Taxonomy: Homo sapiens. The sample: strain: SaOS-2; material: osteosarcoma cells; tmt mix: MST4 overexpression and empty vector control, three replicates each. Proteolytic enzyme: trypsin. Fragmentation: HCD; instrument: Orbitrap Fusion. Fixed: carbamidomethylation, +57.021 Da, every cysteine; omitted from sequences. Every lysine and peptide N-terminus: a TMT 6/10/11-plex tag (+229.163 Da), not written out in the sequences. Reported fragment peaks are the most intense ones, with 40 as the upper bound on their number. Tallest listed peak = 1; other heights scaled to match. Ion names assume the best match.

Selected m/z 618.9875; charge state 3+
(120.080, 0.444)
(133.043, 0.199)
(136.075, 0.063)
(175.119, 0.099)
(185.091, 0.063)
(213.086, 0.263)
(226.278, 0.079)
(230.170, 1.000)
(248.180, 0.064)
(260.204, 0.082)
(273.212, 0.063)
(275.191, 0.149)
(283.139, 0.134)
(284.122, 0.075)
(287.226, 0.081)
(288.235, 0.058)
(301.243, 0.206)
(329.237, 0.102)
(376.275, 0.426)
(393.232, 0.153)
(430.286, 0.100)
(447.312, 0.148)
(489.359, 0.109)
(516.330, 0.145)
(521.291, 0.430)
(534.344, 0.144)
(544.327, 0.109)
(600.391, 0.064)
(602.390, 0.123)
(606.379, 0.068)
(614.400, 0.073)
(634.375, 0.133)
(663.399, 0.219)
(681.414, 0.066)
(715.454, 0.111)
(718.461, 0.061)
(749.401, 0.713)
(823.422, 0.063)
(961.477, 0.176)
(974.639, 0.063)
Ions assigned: no assignments
Interpretation: none found
Measured neutral mass: 1853.941 Da